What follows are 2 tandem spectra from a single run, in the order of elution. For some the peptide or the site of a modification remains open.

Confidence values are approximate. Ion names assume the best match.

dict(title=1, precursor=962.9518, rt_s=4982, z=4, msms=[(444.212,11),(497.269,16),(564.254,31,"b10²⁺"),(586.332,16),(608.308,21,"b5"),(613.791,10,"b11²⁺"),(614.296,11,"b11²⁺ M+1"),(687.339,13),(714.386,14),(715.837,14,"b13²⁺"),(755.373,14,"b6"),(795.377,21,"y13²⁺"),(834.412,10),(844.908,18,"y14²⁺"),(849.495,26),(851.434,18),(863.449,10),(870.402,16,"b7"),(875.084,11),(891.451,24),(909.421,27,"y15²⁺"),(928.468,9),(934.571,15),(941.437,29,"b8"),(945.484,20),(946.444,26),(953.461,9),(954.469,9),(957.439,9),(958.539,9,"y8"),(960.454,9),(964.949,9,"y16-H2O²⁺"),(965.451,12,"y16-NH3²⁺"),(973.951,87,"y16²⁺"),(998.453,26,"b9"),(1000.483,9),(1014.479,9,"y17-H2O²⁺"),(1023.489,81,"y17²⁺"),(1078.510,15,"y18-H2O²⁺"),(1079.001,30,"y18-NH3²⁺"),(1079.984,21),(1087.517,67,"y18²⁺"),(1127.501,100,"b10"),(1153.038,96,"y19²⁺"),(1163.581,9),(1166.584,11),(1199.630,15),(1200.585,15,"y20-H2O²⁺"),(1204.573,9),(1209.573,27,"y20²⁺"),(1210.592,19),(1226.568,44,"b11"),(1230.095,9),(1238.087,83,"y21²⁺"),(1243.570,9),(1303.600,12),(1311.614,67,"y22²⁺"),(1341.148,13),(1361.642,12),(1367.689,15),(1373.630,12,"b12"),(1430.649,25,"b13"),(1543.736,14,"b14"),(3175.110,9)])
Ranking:
  LEHEVFDAGEVFGIMQVEEVEEEEDEAAREVRK via the M+1 peak, 99%

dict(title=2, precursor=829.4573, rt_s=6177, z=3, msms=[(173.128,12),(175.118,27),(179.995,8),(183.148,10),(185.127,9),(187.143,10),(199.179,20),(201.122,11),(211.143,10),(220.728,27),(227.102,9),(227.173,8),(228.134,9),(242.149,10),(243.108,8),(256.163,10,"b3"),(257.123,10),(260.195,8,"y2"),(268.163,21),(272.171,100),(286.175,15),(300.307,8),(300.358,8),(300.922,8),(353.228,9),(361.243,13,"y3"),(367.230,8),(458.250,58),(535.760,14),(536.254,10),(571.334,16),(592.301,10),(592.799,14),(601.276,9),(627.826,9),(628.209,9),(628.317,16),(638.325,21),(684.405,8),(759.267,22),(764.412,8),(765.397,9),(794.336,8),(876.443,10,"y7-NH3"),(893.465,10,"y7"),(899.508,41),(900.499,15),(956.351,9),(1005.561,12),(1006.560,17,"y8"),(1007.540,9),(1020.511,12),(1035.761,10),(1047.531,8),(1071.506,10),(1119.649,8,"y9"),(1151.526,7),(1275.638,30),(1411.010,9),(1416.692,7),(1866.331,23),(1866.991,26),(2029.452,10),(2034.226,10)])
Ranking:
  AALSSQQQQQLALLLQQ(deam)FQTLK, 45%
  AALSSQQQQQLALLLQQFQ(deam)TLK, 40%

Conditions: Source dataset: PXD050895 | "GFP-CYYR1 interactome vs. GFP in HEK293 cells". Species of origin: Homo sapiens. The sample: strain: HEK293; material: cell lysate; extract: GFP-Trap affinity pull-down. The proteins underwent trypsin digestion. Recorded with HCD fragmentation (instrument: Q Exactive HF-X).